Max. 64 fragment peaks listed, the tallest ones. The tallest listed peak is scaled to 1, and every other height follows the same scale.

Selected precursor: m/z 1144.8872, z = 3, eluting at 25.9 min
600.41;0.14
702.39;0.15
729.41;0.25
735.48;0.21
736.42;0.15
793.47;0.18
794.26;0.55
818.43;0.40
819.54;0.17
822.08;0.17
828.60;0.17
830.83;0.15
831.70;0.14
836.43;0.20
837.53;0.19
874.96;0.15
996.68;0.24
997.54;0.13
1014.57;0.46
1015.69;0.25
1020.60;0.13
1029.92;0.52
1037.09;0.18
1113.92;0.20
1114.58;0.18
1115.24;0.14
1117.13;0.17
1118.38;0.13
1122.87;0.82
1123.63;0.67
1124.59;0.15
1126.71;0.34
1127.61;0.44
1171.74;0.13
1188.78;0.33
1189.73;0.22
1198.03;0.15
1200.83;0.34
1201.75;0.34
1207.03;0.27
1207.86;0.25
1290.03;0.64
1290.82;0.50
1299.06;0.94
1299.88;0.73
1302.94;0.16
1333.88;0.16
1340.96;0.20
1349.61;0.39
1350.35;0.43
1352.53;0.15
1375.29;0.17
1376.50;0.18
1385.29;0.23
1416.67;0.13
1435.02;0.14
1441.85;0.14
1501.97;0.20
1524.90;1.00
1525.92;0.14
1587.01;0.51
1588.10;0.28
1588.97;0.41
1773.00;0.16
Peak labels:
600.41 → y5
729.41 → y6
828.60 → y7
1014.57 → y9
1200.83 → y10
1122.87 → y20++
1207.03 → y22++
1299.06 → y24++
1349.61 → y25++
1385.29 → y26++
1435.02 → y27++
735.48 → b8
836.43 → b9
1020.60 → b11
1188.78 → b13
1441.85 → b16
1773.00 → b19
1117.13 → b23++
1524.90 → b30++
1037.09 → y18-H2O++
1340.96 → y25-H2O++
818.43 → b9-H2O
996.68 → y17++ or y9-H2O
819.54 → b9-H2O isotope
1015.69 → y9 isotope
1189.73 → b13 isotope
Possible sequences:
1) VGGFGFVATPSPAPGVN(deam)ESPMMTWGEVENTPLR, probability 65%
2) another sequence or form, probability 35%
Measured neutral mass: 3431.640 Da

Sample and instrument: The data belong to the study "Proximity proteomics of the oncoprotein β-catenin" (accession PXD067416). Derived from Homo sapiens. Conditions of this sample: strain: HEK293T; material: cells, streptavidin pull-down of biotinylated proteins; genotype: BioID-CTNNB1 fusion, transient; treatment: biotin; dose: 50 µM biotin; time: 18 h biotin labelling; medium: DMEM with 10% fetal bovine serum. The digestion used trypsin. Acquired on LTQ Orbitrap Velos with CID. The fragment scans are low resolution (about ±0.5 m/z).